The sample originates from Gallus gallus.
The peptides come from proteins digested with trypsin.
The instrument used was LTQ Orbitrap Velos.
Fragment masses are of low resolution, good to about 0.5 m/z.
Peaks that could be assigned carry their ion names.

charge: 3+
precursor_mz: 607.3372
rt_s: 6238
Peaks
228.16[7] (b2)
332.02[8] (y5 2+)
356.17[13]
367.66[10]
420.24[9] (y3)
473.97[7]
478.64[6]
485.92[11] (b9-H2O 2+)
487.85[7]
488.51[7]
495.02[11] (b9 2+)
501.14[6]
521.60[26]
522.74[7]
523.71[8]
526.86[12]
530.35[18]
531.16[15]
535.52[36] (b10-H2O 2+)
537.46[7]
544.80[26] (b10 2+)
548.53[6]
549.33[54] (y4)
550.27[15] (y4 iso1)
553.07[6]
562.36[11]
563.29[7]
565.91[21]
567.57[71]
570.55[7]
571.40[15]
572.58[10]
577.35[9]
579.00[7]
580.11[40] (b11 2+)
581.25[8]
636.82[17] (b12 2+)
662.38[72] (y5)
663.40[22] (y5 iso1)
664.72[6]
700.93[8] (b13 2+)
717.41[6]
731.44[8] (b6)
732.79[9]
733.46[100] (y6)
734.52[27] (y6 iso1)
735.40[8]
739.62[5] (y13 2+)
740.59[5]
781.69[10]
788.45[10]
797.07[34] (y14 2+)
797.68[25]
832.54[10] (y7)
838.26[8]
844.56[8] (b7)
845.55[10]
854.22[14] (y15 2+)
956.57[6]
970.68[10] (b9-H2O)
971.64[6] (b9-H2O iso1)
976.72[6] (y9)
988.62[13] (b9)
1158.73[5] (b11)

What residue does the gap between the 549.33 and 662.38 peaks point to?
The gap comes to 113.05. The residue that fits is leucine or isoleucine (L/I), residue mass 113.08.

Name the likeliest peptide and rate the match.
  LNDFKLLGSVALEC(+57.02)IK - 0.99

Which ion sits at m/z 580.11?
Identity of m/z 580.11: b11 2+ - the first 11 residues (LNDFKLLGSVA), charge 2+.

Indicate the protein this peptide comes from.
Apolipoprotein B (APOB, A0A8V0XV56), residues 781 to 796.